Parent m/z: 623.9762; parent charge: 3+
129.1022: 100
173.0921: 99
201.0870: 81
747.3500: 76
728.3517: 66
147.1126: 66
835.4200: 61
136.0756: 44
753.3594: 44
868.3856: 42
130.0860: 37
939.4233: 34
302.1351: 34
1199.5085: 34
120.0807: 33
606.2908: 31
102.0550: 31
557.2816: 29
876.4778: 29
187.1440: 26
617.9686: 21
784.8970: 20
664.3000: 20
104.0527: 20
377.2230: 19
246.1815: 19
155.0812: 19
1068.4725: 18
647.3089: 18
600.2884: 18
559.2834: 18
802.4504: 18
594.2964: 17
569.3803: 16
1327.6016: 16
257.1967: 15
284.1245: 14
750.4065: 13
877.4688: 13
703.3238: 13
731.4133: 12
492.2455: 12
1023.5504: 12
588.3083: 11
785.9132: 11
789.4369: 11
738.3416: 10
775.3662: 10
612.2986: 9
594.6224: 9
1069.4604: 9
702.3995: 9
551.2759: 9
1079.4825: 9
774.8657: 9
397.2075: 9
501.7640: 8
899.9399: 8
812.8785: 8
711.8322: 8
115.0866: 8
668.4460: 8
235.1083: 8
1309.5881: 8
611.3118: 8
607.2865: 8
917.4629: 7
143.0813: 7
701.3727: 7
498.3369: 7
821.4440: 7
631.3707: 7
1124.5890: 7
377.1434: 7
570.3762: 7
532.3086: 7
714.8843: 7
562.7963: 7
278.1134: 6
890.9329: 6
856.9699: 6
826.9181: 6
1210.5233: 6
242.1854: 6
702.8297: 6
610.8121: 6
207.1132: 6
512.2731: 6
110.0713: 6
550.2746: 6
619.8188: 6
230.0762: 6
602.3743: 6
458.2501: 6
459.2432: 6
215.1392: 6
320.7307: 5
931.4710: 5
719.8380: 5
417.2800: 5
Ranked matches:
- AETIKKMEADFNDMVK - 99%
Modifications: none
Chemical formula: C80H132N20O27S2
Calculated monoisotopic mass: 1868.9012 Da
Mass error: +3.0 ppm
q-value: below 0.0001
Taxon: Akkermansia muciniphila
Neutral mass: 1868.907 Da
Residues whose order the peaks leave open: none
Annotated peaks: 129.1022 (y1-H2O); 173.0921 (a2); 201.0870 (b2); 747.3500 (b13++); 728.3517 (y12++); 147.1126 (y1); 835.4200 (y14++); 753.3594 (y6); 868.3856 (y7); 130.0860 (y1-NH3); 939.4233 (y8); 302.1351 (b3); 1199.5085 (y10); 120.0807 (imm F); 606.2908 (y5); 102.0550 (imm E); 557.2816 (y14+++); 187.1440 (internal TI-CO); 617.9686 (precursor-H2O+++); 784.8970 (y13++); 664.3000 (y11++); 104.0527 (imm M); 377.2230 (y3); 246.1815 (y2); 1068.4725 (y9); 559.2834 (b10++); 802.4504 (b7); 1327.6016 (y11); 257.1967 (internal KK); 284.1245 (b3-H2O); 492.2455 (y4); 738.3416 (b13-H2O++); 397.2075 (b4-H2O); 501.7640 (b9++); 899.9399 (y15++); 812.8785 (b14++); 1309.5881 (y11-H2O); 377.1434 (internal DFN); 890.9329 (y15-H2O++); 242.1854 (internal IK); 550.2746 (b10-H2O++); 230.0762 (internal ND); 215.1392 (internal TI); 719.8380 (y12-NH3++)

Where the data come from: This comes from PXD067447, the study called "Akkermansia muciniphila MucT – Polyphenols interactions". Species: Akkermansia muciniphila ATCC BAA-835. Recorded for this sample: strain: MucT (ATCC BAA-835); material: cells; medium: basal medium; treatment: vehicle control; time: 21 h. Protein cleavage by trypsin. How were the spectra acquired? On Orbitrap Exploris 480, using HCD.